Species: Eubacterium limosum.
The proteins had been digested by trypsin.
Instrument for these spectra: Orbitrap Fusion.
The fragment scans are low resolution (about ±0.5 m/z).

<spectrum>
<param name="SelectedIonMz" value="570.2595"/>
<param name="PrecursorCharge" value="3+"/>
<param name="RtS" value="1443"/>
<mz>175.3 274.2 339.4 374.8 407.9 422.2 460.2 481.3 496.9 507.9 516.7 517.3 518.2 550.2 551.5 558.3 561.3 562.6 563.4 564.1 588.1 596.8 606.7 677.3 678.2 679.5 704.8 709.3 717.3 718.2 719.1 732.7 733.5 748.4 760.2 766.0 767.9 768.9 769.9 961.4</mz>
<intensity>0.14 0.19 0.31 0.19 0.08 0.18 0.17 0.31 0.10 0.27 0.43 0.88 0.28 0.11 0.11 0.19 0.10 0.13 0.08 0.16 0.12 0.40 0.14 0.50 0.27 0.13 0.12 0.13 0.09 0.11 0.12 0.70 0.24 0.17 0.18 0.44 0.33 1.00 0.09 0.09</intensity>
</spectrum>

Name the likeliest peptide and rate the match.
TASKEEADEAC(cam)GWVR
Est. probability: 0.99
Runners-up: none

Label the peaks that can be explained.
768.9 -> y13++, 517.3 -> y4 or b5, 677.3 -> y5, 516.7 -> b10++, 596.8 -> y10++ or b11++, 767.9 -> b14++, 339.4 -> y5++, 481.3 -> b9++, 507.9 -> b10-H2O++, 678.2 -> y5 isotope, 274.2 -> y2, 374.8 -> y6++, 748.4 -> y6, 460.2 -> y3, 709.3 -> b13-H2O++, 718.2 -> b13++, 496.9 -> y8++, 961.4 -> b9, 717.3 -> b7

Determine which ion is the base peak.
m/z 768.9 corresponds to y13++, i.e. the last 13 residues (SKEEADEACGWVR), charge 2+.

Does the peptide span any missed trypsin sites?
Cleavage did not occur after K4; the total is 1.

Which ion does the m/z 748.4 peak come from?
mz=748.4; ion=y6; description=the last 6 residues (ACGWVR), charge 1+